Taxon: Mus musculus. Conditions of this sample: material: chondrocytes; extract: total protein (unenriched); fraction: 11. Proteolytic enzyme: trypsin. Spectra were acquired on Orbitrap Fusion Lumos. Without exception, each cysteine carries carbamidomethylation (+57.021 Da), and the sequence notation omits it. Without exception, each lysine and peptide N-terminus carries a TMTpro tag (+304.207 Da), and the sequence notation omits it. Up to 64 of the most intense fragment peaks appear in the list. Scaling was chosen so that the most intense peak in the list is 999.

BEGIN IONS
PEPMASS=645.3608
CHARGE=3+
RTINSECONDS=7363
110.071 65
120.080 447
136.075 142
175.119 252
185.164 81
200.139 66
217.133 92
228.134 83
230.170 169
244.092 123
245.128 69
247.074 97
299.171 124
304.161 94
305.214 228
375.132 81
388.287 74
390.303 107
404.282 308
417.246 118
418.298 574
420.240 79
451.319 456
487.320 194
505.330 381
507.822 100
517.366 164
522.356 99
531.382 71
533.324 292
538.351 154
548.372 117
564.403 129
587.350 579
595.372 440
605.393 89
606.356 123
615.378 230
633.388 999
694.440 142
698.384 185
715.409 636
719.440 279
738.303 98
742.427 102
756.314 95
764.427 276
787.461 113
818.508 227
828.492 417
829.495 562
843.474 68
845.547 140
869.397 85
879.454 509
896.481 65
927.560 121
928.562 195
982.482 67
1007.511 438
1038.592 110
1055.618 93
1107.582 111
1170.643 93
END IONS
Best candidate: LSQMDQVIQGLIER
Estimated probability: 99%
Modifications: only the fixed ones
Theoretical neutral mass: 1933.0627 Da
Error: -1.1 ppm
Share of listed intensity explained: 55%
Source protein: GPI ethanolamine phosphate transferase 3, catalytic subunit (Pigo, Q9JJI6)
Location: 252-265
Observed mass: 1933.061 Da
Order not shown by the fragments: G10-L11
Peak annotations: y1 at 175.119, internal-QV-CO at 200.139, internal-QV at 228.134, internal-DQ at 244.092, internal-MD at 247.074, internal-IQG at 299.171, y2 at 304.161, intact tag at 305.214, internal-QMD at 375.132, a1 at 390.303, y3 at 417.246, b1 at 418.298, b2-H2O at 487.320, b2 at 505.330, y5 at 587.350, a3 at 605.393, b3-H2O at 615.378, b3 at 633.388, y6-NH3 at 698.384, y6 at 715.409, b4 at 764.427, y7 at 828.492, b5 at 879.454, y8 at 927.560, b6 at 1007.511, y9-NH3 at 1038.592, y9 at 1055.618, y10 at 1170.643